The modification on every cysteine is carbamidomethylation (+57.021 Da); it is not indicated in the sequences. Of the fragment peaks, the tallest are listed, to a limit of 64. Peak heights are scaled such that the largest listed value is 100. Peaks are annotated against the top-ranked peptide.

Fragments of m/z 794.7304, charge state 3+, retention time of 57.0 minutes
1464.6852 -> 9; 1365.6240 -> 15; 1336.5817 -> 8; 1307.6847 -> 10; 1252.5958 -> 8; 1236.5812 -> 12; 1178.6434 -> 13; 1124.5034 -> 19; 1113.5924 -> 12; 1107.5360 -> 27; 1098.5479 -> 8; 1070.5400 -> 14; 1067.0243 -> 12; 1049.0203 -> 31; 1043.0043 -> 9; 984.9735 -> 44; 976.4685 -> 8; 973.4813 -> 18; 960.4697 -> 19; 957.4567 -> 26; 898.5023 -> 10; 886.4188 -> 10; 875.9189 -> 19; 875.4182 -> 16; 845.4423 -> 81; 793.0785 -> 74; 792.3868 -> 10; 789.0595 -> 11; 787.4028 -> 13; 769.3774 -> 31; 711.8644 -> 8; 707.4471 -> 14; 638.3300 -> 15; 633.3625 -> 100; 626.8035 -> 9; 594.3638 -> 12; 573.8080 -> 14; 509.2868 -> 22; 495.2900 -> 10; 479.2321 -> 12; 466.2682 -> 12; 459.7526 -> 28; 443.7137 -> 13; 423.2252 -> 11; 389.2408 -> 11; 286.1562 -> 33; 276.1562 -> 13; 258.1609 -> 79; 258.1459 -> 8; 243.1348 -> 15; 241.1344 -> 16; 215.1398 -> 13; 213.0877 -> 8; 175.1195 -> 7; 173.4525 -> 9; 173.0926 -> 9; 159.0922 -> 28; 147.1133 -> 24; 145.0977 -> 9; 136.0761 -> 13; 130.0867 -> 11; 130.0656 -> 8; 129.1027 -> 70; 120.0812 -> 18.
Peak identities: Imm-F = 120.0812 | y1-H2O = 129.1027 | y1-NH3 = 130.0867 | y1 = 147.1133 | Imm-W = 159.0922 | int. DP = 213.0877 | int. LE-CO = 215.1398 | int. LE = 243.1348 | y2-H2O = 258.1459 | a2 = 258.1609 | y2 = 276.1562 | b2 = 286.1562 | y3 = 389.2408 | y7^2 = 423.2252 | b8^2 = 459.7526 | b9^2 = 509.2868 | b10^2 = 573.8080 | y5 = 633.3625 | b11^2 = 638.3300 | b12^2 = 711.8644 | b13^2 = 769.3774 | parent-NH3^3 = 789.0595 | y7 = 845.4423 | b15^2 = 875.4182 | b15^2 isotope = 875.9189 | y8 = 960.4697 | y17-NH3^2 = 976.4685 | y17^2 = 984.9735 | y18^2 = 1049.0203 | y19^2 = 1098.5479 | y9 = 1107.5360 | y10 = 1236.5812 | y11 = 1365.6240 | y12 = 1464.6852
Candidates:
  WVKPGVHNVEEFDPDPFLEK, 99%
Chemical formula: C112H160N26O32
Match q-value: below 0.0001
Neutral mass: 2381.169 Da

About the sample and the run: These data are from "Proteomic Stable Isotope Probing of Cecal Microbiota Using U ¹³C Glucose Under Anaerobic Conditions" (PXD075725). Proteomic stable isotope probing was used to identify active members of mouse cecal microbiota that assimilate carbon from glucose. Cecal microbiota were incubated anaerobically in deoxygenated M9 medium with 100% U-13C glucose, and proteins were analysed by metaproteomics to measure 13C incorporation. Sample details: organism: mouse cecal microbiota; treatment: 100% U-13C glucose labelling; medium: deoxygenated M9 medium with 0.3 g/L sodium thioglycolate; setting: anaerobic incubation. The proteins underwent trypsin digestion. Measured on Orbitrap Fusion Lumos (HCD).